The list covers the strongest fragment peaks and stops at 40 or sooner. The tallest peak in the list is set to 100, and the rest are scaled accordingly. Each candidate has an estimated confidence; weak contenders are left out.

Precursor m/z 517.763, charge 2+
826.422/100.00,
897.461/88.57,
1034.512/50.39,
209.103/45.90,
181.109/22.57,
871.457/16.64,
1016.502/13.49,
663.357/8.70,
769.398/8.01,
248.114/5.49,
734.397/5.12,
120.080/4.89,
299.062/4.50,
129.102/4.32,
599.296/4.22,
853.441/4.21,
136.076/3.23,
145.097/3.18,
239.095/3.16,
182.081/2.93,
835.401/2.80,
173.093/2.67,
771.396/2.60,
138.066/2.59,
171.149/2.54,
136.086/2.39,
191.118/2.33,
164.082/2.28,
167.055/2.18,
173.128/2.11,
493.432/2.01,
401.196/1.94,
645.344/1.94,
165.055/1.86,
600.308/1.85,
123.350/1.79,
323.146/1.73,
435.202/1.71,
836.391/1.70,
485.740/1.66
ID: HAGGIFNRY
Estimated probability: 99%
Mods: none; Formula: C47H67N15O12; Calculated mass: 1033.5094 Da; Share of listed intensity explained: 78%; Cleavages seen: 6 of 8; Protein's organism: Homo sapiens; Observed mass: 1033.511 Da; Order not shown by the fragments: F6-R8
Explained peaks:
Imm-F	120.080
Imm-Y	136.076
a2	181.109
y1	182.081
b2	209.103
b3-H2O	248.114
b4	323.146
y3-NH3	435.202
y4	599.296
y6	769.398
y7	826.422
b8	853.441
y8	897.461
precursor	1034.512

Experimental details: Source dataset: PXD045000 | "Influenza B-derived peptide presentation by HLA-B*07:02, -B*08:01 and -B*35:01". This one is from Homo sapiens. Sample details: strain: C1R.B*35:01; material: B-lymphoblastoid cells; genotype: transfected with HLA-B*35:01; treatment: uninfected; extract: HLA class I peptides immunopurified with W6/32 antibody; fraction: pool 7. No protease was used to prepare these peptides. The experiment used Q Exactive as its mass spectrometer.